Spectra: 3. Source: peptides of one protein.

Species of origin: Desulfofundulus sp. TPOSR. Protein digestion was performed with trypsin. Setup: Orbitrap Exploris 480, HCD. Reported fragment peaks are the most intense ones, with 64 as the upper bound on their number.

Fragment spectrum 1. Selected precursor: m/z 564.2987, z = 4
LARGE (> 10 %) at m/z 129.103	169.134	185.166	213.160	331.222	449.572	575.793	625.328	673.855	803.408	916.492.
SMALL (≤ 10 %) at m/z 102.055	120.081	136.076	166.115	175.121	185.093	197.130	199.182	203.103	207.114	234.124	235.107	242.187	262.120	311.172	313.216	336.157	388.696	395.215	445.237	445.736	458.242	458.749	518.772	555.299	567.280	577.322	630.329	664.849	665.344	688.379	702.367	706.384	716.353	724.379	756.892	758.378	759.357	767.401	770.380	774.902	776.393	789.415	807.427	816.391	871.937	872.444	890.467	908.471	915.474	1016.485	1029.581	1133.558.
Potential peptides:
#1 LKAYTETTPVNFISWGDRR | 98%
What each peak is: y1 +R at 175.121; y2 +R at 331.222; y2^2 at 166.115; y6^2 at 388.696; y7^2 +I at 445.237; y8^2 +F at 518.772; y9^2 +N at 575.793; y10^2 +V at 625.328; y11^2 +P at 673.855; y11^3 at 449.572; y12^2 +T at 724.379; y13^2 +T at 774.902; b2 +LK at 242.187; b6 at 706.384; b7 +T at 807.427; b8 +T at 908.471; y6-18 at 758.378; y6-17 at 759.357; y7-17 at 872.444; y9-17 at 1133.558; y9-17^2 at 567.280; y11-18^2 at 664.849; y11-17^2 at 665.344; b7-18 at 789.415; b7-18^2 at 395.215; b8-18 at 890.467; b8-18^2 at 445.736; int(PV-28) at 169.134; int(TT-18) at 185.093; int(PV) at 197.130; int(TT) at 203.103; int(AY-28) at 207.114; int(NF-28) at 234.124; int(AY) at 235.107; int(NF) at 262.120; int(PVN) at 311.172; int(AYT) at 336.157; int(PVNF) at 458.242; immonium E at 102.055; immonium F at 120.081; immonium Y at 136.076

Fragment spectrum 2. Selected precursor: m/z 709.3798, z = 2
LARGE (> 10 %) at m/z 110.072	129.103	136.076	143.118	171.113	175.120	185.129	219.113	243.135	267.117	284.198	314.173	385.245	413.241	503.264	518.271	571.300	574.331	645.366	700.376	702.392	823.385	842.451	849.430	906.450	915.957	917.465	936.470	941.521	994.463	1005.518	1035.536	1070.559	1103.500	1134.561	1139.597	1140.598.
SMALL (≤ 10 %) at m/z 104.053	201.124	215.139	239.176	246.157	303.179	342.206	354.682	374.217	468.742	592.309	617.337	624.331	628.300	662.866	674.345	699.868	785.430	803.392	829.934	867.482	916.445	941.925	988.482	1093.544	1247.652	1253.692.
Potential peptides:
#1 VALEVGM(ox)GASLAGAR | 99%
What each peak is: y1 +R at 175.120; y2 +A at 246.157; y3 +G at 303.179; y4 +A at 374.217; y6 +SL at 574.331; y7 +A at 645.366; y8 +G at 702.392; y9 +M(ox) at 849.430; y10 +G at 906.450; y11 +V at 1005.518; y11^2 at 503.264; y12 +E at 1134.561; y13 +L at 1247.652; y13^2 at 624.331; b2 +VA at 171.113; b3 +L at 284.198; b4 +E at 413.241; y9-64 at 785.430; y10-64 at 842.451; y11-64 at 941.521; y12-64 at 1070.559; a2 at 143.118; a4 at 385.245; p-18^2 at 700.376; int(AL) at 185.129; int(SL) at 201.124; int(LE-28) at 215.139; int(LE) at 243.135; int(ALE) at 314.173; int(LEV) at 342.206; immonium M at 104.053

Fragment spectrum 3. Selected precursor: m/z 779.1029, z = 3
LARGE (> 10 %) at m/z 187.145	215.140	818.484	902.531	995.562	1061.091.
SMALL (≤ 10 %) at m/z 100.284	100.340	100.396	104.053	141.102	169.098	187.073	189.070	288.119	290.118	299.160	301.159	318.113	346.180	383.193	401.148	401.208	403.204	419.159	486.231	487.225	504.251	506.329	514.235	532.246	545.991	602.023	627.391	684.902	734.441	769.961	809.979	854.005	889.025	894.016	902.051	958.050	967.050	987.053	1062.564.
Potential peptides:
#1 TLMGEPAPAVDLEALVRALGVGR | 99%
What each peak is: y10^2 at 506.329; y12^2 +LE at 627.391; y13^2 +D at 684.902; y14^2 +V at 734.441; y15^2 +A at 769.961; y16^2 +P at 818.484; y17^2 +A at 854.005; y18^2 +P at 902.531; y19^2 +E at 967.050; y20^2 +G at 995.562; y21^2 +M at 1061.091; b2 +TL at 215.140; b3 +M at 346.180; b4 +G at 403.204; b5 +E at 532.246; y16-17^2 at 809.979; y18-17^2 at 894.016; y19-18^2 at 958.050; y20-17^2 at 987.053; b5-18 at 514.235; a2 at 187.145; a5 at 504.251; int(PA-28) at 141.102; int(PA) at 169.098; int(GE) at 187.073; int(MG) at 189.070; int(MGE) at 318.113; int(PAVD) at 383.193; immonium M at 104.053

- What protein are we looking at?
  Indolepyruvate oxidoreductase subunit IorA (SAMN02745219_02830, A0A1M6KAT7, Desulfofundulus thermosubterraneus).

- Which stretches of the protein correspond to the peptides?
  VALEVGMGASLAGAR (54-68), LKAYTETTPVNFISWGDRR (210-228), TLMGEPAPAVDLEALVRALGVGR (472-494).

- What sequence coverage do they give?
  57 of its 597 residues (10%).